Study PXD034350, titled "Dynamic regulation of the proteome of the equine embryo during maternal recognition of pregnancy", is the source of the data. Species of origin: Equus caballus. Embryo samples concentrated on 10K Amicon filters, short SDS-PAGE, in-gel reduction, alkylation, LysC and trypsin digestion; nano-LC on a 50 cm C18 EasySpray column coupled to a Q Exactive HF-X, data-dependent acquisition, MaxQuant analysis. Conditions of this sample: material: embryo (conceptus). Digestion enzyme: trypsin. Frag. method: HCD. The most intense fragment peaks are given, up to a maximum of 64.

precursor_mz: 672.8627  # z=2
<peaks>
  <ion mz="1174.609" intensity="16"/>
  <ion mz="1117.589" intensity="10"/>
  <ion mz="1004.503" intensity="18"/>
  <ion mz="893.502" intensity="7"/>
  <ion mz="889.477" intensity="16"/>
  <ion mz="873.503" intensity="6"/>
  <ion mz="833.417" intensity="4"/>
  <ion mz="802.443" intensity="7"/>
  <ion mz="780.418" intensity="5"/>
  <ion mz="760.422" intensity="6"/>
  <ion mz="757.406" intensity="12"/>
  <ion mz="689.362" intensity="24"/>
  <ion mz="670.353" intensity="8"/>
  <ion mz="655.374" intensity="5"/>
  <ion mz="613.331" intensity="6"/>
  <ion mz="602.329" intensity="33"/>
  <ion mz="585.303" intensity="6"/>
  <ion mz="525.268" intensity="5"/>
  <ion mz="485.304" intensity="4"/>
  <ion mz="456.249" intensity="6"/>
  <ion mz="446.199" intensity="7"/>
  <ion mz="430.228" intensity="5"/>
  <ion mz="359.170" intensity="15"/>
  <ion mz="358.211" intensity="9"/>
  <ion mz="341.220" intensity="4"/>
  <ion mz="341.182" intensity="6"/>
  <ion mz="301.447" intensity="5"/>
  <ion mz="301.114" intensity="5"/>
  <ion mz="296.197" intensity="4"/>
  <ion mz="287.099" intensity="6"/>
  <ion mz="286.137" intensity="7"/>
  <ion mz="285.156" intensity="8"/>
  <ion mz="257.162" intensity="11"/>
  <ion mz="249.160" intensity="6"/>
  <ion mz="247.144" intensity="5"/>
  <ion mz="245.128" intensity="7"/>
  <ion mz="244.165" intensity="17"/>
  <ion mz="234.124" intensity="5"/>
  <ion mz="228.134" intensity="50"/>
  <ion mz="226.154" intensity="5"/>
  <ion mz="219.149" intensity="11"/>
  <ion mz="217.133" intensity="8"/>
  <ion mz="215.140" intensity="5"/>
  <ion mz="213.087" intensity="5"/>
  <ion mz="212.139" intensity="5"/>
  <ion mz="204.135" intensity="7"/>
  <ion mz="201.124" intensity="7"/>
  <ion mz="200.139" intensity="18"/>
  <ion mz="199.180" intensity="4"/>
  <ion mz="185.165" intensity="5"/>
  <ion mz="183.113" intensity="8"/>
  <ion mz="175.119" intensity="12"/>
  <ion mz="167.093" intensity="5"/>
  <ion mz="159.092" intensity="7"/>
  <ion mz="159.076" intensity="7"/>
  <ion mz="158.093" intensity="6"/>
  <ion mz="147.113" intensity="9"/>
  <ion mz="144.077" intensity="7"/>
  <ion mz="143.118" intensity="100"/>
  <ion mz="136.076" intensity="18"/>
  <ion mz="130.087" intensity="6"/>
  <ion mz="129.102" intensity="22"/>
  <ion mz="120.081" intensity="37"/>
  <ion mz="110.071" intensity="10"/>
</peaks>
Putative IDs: {"[Carbamidomethyl]-LGLDSLSPFNPK": 0.85, "another sequence or form": 0.15}
Mods: carbamidomethylation on the N-terminus
Molecular formula: C61H97N15O19
Precursor error: +1.7 ppm
Explained intensity: 66%
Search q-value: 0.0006
Protein's organism: Equus caballus
Peak labels: 120.081 imm. F, 129.102 y1-H2O, 130.087 y1-NH3, 143.118 a1, 147.113 y1, 183.113 int. SL-H2O, 200.139 a2, 201.124 int. SL, 217.133 int. PF-CO, 226.154 y2-H2O, 228.134 b2, 244.165 y2, 245.128 int. PF, 286.137 int. GLD, 341.182 y3-NH3, 341.220 b3, 358.211 y3, 359.170 int. PFN, 456.249 b4, 525.268 b5-H2O, 585.303 y5-NH3, 602.329 y5, 689.362 y6, 802.443 y7, 889.477 y8, 1004.503 y9, 1117.589 y10, 1174.609 y11